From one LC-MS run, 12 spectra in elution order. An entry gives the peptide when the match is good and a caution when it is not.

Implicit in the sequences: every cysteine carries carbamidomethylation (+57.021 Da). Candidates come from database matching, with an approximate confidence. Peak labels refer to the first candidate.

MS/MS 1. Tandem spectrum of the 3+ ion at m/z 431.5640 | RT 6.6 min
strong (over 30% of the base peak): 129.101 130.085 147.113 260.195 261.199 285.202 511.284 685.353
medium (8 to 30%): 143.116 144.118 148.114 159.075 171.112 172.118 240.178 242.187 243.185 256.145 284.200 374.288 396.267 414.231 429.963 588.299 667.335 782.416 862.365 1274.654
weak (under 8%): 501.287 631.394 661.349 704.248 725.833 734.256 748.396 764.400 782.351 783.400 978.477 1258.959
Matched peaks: y1+ 147.113, y6+ 588.299, y7+ 685.353, y8+ 782.416, b4+ 414.231, b5+ 511.284, b5++ 256.145, b10+ 978.477, y1-H2O+ 129.101, y1-NH3+ 130.085, y7-H2O+ 667.335, y8-H2O+ 764.400
ID: KADVPPPSADPAK [90%]
Explained intensity: 39%
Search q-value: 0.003

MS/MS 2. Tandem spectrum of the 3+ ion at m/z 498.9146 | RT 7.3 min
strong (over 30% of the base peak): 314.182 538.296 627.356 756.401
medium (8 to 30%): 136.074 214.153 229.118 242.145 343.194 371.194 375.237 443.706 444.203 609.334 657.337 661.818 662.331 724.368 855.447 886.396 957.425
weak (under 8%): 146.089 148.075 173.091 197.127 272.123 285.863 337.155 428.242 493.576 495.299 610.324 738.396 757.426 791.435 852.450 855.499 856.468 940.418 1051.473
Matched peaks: y3+ 375.237, y4+ 538.296, y5+ 609.334, y6+ 724.368, y11++ 661.818, b2+ 173.091, b6+ 657.337, b8+ 886.396, b8++ 443.706, b9+ 957.425, b9-NH3+ 940.418, Y immonium 136.074
ID: TADRVNNDAYVTR [99%]
Explained intensity: 32%
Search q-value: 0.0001

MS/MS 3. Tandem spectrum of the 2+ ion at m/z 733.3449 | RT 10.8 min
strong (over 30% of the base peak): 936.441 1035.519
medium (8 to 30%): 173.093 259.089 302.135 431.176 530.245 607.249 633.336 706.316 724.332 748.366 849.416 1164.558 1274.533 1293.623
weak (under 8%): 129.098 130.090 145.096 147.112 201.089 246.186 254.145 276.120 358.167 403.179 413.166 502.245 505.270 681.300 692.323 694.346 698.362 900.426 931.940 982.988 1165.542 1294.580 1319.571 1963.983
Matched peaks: y1+ 147.112, y2+ 246.186, y5+ 633.336, y6+ 748.366, y7+ 849.416, y8+ 936.441, y9+ 1035.519, y10+ 1164.558, y11+ 1293.623, b2+ 173.093, b3+ 302.135, b4+ 431.176, b5+ 530.245, b12+ 1319.571, b4-H2O+ 413.166, a2+ 145.096, parent-H2O++ 724.332, AE internal 201.089
ID: TAEEVSTDQMQVK [99%]
Explained intensity: 72%
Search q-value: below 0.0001

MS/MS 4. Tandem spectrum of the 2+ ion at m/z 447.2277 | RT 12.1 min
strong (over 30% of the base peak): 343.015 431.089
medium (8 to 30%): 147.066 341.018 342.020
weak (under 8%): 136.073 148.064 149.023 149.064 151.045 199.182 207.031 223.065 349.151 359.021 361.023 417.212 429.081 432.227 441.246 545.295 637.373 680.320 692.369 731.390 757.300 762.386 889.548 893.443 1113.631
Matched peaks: y4+ 432.227, y5+ 545.295, y6+ 692.369, b3+ 349.151, parent+ 893.443
ID: SNFLAADR [90%]
Explained intensity: 7%
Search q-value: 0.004

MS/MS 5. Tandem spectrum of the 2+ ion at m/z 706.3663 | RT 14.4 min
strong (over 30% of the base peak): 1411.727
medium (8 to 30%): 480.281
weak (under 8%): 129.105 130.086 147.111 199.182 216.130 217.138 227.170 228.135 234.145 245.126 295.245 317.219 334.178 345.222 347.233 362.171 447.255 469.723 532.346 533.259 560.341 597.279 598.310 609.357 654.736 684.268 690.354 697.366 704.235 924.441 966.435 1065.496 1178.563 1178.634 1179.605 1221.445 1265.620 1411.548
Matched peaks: y1+ 147.111, y2+ 234.145, y3+ 347.233, y5+ 609.357, b8+ 966.435, b9+ 1065.496, b9++ 533.259, b11+ 1265.620, y1-NH3+ 130.086, a2+ 217.138, parent-H2O++ 697.366, parent+ 1411.727
ID: MITADRDYVLSK [65%] / M[Oxidation]IAADREYVLSK [25%]

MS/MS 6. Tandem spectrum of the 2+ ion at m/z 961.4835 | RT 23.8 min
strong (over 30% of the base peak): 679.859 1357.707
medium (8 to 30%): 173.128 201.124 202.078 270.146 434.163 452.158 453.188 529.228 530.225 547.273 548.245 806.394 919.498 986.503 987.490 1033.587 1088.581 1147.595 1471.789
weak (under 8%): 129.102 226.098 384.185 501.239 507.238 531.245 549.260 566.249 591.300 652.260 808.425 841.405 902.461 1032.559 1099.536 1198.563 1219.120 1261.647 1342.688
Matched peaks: y5+ 591.300, y7+ 806.394, y8+ 919.498, y9+ 1032.559, y12+ 1357.707, b2+ 202.078, y8-NH3+ 902.461, b4-H2O+ 434.163, b5-NH3+ 548.245, b10-NH3+ 1099.536
ID: SNYSLPNNIITNTDVTR [90%]
Explained intensity: 43%
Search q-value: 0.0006

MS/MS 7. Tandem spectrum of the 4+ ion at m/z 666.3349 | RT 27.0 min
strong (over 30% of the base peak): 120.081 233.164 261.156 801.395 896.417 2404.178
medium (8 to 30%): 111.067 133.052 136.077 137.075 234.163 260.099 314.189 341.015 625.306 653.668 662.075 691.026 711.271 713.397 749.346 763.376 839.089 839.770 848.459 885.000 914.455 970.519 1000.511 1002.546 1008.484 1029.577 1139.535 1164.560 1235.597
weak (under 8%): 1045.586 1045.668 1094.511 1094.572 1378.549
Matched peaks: y6+ 749.346, y7+ 896.417, y9+ 1139.535, y17+++ 691.026, y20+++ 801.395, y21+++ 839.089, b2+ 261.156, y15-NH3++ 914.455, b18-H2O++ 1094.511, b21-H2O++ 1235.597, a2+ 233.164, parent-NH3++++ 662.075, F immonium 120.081, Y immonium 136.077
ID: FLSEDILTRGEYVDKFEYQGPR [90%]
Explained intensity: 57%
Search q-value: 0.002

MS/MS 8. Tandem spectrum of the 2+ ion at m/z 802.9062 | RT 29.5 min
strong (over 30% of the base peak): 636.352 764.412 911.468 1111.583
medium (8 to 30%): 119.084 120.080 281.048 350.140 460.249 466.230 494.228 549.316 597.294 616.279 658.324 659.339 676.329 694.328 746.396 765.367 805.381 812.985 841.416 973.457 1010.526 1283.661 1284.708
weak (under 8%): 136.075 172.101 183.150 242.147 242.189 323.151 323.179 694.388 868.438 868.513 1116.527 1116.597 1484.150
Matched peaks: y5+ 549.316, y6+ 636.352, y8+ 764.412, y9+ 911.468, y10+ 1010.526, y11+ 1111.583, y13+ 1283.661, b5+ 494.228, b7+ 694.328, b8+ 841.416, y8-H2O+ 746.396, b7-H2O+ 676.329, a5+ 466.230, F immonium 120.080, Y immonium 136.075
ID: TGYTATVFGASGFLGR [90%]
Explained intensity: 64%
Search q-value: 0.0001

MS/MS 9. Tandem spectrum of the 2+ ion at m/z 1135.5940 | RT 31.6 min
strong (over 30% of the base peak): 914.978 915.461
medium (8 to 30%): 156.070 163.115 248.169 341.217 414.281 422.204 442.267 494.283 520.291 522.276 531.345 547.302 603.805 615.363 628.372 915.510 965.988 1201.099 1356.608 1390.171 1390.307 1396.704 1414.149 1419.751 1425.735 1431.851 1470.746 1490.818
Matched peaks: y11+ 1419.751, y16++ 914.978, b3+ 341.217, b4+ 442.267
ID: LLNTPGPASTQLSQEWLWTK [60%]

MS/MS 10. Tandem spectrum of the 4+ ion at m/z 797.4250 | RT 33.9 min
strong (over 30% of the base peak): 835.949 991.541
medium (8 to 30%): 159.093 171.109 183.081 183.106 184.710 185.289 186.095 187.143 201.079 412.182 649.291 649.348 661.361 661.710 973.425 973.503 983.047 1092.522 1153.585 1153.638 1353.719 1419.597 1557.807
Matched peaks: y13+ 1557.807, y14++ 835.949, y17++ 991.541, y17+++ 661.361, b10+ 1092.522
ID: EASETFAKDLLPTLLQLPDRNTAPVYQR [60%]

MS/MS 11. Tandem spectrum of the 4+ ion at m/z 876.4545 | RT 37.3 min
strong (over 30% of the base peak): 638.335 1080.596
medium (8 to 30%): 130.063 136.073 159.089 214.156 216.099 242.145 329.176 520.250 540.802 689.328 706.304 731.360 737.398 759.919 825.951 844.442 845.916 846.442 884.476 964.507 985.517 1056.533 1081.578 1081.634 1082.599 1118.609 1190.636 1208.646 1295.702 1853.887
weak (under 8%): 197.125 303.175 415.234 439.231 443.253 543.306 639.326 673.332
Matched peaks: y3+ 303.175, y6+ 638.335, y7+ 737.398, y8+ 884.476, y10+ 1080.596, y10++ 540.802, y11+ 1208.646, y12+ 1295.702, y17++ 964.507, b15++ 845.916, b16+ 1853.887, y11-H2O+ 1190.636, y14-H2O++ 759.919, b12-H2O++ 673.332, SQ internal 216.099, Y immonium 136.073, W immonium 159.089
ID: WSFEGVEVKDVSLVDYIQISQPVFVPHTAGR [90%]
Explained intensity: 61%
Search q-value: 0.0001

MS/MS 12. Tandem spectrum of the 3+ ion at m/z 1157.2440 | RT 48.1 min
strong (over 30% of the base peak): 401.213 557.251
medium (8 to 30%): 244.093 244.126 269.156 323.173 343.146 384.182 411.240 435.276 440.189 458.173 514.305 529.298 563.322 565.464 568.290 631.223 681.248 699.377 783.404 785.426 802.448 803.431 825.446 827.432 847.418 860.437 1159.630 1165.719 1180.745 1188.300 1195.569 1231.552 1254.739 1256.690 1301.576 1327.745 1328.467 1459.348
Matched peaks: y3+ 401.213, y4+ 514.305, y6+ 699.377, y10+ 1159.630, b3+ 244.093, b6+ 557.251, y3-NH3+ 384.182, y11-H2O+ 1254.739
ID: DAGVDVIPSNDFSFYDQVLDLSLLFNAIPER [60%]

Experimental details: Conditions of this sample: organism: Schwanniomyces etchellsii; strain: CECT 11406; material: yeast cells. Protease used: trypsin. Acquisition was done on TripleTOF 6600+.